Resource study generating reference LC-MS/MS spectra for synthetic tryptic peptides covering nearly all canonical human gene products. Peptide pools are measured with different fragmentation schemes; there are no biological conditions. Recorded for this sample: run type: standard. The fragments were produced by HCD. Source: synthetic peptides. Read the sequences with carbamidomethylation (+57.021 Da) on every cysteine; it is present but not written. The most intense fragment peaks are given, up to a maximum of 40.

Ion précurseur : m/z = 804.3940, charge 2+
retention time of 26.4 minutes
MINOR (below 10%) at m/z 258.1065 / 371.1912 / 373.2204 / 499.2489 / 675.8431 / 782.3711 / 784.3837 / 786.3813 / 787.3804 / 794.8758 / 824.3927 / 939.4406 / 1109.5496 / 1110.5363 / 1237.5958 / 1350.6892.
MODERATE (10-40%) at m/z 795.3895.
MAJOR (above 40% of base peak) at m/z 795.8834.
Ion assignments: 258.1065 = b2, 371.1912 = b3, 373.2204 = y3, 499.2489 = b4, 675.8431 = y11^2, 784.3837 = b7, 795.3895 = p-H2O^2, 795.8834 = p-NH3^2, 824.3927 = y6, 939.4406 = y7, 1109.5496 = y9, 1237.5958 = y10, 1350.6892 = y11
Call: QELQGLDYCKPTR, probability 99%
Modifications: only the fixed ones
Theoretical neutral mass: 1606.7773 Da
Precursor neutral mass: 1606.773 Da